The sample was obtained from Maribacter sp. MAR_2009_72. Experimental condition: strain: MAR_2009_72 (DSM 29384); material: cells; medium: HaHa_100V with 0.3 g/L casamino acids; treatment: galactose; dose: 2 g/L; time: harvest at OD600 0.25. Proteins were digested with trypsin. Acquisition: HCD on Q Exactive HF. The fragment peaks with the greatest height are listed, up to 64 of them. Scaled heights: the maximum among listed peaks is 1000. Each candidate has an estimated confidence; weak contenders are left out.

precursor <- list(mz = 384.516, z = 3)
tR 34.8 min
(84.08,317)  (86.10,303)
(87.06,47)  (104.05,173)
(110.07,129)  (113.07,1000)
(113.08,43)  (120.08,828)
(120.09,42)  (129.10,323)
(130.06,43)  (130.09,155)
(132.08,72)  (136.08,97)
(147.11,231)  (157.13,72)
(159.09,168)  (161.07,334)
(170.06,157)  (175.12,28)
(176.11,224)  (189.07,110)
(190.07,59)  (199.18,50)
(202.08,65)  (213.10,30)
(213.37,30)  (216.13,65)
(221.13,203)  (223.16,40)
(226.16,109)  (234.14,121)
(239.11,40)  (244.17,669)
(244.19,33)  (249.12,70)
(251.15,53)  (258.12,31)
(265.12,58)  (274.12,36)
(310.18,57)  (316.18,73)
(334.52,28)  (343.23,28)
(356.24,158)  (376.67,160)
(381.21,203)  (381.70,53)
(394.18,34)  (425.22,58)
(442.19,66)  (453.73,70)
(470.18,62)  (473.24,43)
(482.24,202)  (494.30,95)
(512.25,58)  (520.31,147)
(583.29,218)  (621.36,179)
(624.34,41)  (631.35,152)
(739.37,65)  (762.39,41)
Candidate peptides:
- GMGGSMHIFSK [0.99]
Molecular formula: C49H78N14O14S2 | Theoretical neutral mass: 1150.5263 Da | Bond coverage: 9 of 10 | Observed mass: 1150.526 Da
Peak identities: 120.08 Imm-F, 161.07 a2, 129.10 y1-H2O, 84.08 Imm-K-NH3, 86.10 Imm-L/I, 147.11 y1, 381.21 y3, 482.24 y9++, 104.05 Imm-M, 130.09 y1-NH3, 631.35 y5, 110.07 Imm-H, 234.14 y2, 189.07 b2, 494.30 y4, 316.18 y5++, 453.73 y8++, 202.08 int. GGS, 216.13 y2-H2O, 425.22 y7++, 381.70 y6++, 473.24 y9-H2O++, 762.39 y6